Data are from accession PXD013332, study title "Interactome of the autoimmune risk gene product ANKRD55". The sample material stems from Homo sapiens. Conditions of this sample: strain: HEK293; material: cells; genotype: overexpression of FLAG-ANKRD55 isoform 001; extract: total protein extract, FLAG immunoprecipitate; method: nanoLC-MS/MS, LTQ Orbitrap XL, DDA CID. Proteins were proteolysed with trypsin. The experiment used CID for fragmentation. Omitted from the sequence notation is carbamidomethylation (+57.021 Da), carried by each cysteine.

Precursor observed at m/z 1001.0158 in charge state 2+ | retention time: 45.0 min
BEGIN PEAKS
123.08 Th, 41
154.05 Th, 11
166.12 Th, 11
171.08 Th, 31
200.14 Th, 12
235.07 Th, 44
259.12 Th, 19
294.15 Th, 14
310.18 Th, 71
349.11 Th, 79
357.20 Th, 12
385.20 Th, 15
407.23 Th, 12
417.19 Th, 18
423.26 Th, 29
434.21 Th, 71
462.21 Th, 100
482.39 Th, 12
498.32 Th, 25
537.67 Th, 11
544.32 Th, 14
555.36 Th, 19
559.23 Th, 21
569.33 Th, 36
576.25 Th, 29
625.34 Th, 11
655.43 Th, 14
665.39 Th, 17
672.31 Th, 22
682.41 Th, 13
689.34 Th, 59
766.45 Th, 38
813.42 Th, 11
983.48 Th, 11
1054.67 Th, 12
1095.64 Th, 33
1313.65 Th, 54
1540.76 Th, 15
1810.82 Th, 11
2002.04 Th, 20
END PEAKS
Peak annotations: 569.33 b6 | 385.20 b4 | 294.15 y2 | 682.41 b7 | 407.23 y3
Best match: EAALLALEEDIQANLIM(+15.99)K (prob. 85%)
Monoisotopic mass: 2000.0500 Da
Matched intensity: 8%
Cleavages seen: 5 of 17
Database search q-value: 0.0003
Protein: ATPase family gene 2 protein homolog A (AFG2A, Q8NB90)